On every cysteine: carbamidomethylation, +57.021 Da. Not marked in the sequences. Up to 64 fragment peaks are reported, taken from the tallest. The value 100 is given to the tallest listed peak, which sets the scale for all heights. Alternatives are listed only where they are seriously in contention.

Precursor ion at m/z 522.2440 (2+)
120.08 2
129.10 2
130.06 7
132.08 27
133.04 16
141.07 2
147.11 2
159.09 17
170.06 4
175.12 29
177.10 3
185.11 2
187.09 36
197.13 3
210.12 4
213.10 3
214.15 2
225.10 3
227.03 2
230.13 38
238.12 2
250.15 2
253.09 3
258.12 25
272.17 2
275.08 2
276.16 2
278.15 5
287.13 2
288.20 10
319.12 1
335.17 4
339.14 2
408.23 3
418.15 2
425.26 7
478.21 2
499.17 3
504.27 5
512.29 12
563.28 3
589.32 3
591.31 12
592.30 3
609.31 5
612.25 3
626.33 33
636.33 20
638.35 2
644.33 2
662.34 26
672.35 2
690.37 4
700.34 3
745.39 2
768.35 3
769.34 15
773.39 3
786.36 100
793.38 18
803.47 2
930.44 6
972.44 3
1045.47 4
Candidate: AWCNSHLR - very strong
Mods: only the fixed ones; Formula: C44H66N16O12S; Calculated mass: 1042.4767 Da; Cleavages seen: 7 of 7; Precursor neutral mass: 1042.473 Da; Stretches of unproven order: none
Annotated peaks: 175.12 is y1+ +R, 288.20 is y2+ +L, 425.26 is y3+ +H, 512.29 is y4+ +S, 626.33 is y5+ +N, 786.36 is y6+ +C, 972.44 is y7+ +W, 258.12 is b2+ +AW, 418.15 is b3+ +C, 609.31 is y5-NH3+, 768.35 is y6-H2O+, 769.34 is y6-NH3+, 478.21 is y7-NH3++, 230.13 is a2+, 225.10 is SH internal, 275.08 is CN internal, 339.14 is NSH internal, 499.17 is CNSH internal, 133.04 is immonium C(cam), 159.09 is immonium W

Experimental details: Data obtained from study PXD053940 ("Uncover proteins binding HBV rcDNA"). Material from Homo sapiens was analysed. The proteins had been digested by trypsin. How were the spectra acquired? On Orbitrap Exploris 480, using HCD.